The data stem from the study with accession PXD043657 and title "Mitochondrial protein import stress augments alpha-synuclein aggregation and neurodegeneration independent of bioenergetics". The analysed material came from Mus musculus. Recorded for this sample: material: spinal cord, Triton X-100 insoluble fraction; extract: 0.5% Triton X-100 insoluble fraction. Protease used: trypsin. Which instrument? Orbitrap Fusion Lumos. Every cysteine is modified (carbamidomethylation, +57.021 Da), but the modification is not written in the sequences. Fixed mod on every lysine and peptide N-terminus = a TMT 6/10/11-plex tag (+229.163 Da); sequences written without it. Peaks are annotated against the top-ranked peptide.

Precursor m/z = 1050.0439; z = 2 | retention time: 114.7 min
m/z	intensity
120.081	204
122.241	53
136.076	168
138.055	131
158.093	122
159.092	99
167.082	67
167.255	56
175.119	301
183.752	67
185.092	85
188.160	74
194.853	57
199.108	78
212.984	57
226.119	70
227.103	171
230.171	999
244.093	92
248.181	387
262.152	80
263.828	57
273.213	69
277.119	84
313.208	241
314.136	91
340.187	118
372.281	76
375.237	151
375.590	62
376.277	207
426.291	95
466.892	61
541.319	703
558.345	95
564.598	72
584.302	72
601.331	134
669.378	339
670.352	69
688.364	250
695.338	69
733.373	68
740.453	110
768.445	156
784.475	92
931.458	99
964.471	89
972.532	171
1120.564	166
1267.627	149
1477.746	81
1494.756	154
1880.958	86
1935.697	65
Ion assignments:
ion	m/z
immonium F	120.081
y1-NH3	158.093
y1	175.119
intact tag	230.171
y2	262.152
int(ESP)	314.136
int(PEL)	340.187
y3	375.237
b2-CH4SO	426.291
b3-CH4SO	541.319
y5-NH3	584.302
y5	601.331
b4-CH4SO	669.378
y6-H2O	670.352
y6	688.364
b4	733.373
b5-CH4SO	768.445
y8	964.471
b7-CH4SO	972.532
y10	1120.564
y11	1267.627
y13-NH3	1477.746
y13	1494.756
Peptide candidates:
* M(ox)IDQVFGVFESPELSR	0.99
Mods: oxidation on M1 | Monoisotopic mass: 2098.0608 Da | Bond coverage: 10 of 15 | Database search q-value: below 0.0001 | Protein match: Centrosomal protein of 170 kDa protein B (Cep170b, Q80U49) | Position in protein: 585-600 | Taxon: Mus musculus | Order taken from the database: M1-D3, G7-V8, F9-E10, P12-E13